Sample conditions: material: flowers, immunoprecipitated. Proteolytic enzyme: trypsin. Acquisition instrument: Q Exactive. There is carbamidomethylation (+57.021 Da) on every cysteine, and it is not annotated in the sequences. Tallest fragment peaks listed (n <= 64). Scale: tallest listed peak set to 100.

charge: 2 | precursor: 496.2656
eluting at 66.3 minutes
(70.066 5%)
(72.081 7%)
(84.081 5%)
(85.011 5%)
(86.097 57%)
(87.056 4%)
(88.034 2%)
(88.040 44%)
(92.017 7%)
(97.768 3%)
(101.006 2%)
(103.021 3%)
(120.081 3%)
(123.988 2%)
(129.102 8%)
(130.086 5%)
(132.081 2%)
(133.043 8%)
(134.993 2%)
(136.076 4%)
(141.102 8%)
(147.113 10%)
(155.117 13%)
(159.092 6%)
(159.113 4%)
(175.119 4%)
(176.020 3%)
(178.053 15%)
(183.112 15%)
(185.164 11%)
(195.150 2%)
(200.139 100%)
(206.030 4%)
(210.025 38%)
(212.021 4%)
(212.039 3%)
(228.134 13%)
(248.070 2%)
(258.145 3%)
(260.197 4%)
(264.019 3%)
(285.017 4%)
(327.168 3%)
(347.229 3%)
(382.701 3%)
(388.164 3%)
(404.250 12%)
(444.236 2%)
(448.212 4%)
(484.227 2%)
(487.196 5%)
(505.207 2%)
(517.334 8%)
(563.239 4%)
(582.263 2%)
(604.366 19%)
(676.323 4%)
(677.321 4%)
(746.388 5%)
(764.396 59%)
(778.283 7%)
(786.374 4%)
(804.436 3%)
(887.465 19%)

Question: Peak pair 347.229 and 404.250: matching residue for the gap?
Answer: The match is glycine (G): gap 57.021, residue mass 57.021.

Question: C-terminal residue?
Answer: That is lysine (K).

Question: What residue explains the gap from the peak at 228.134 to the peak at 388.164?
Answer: Gap of 160.030 observed, consistent with residue mass 160.031 for cysteine (C) with carbamidomethylation.

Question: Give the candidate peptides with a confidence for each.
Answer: NICSLGSIK [firm, 99%]

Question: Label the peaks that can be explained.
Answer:
* 84.081 = imm(K-NH3)
* 86.097 = imm(L/I)
* 87.056 = a1
* 129.102 = y1-H2O
* 130.086 = y1-NH3
* 133.043 = imm(C(cam))
* 147.113 = y1
* 200.139 = a2
* 228.134 = b2
* 248.070 = internal CS
* 258.145 = internal SLG
* 260.197 = y2
* 347.229 = y3
* 382.701 = y7++
* 388.164 = b3
* 404.250 = y4
* 517.334 = y5
* 604.366 = y6
* 746.388 = y7-H2O
* 764.396 = y7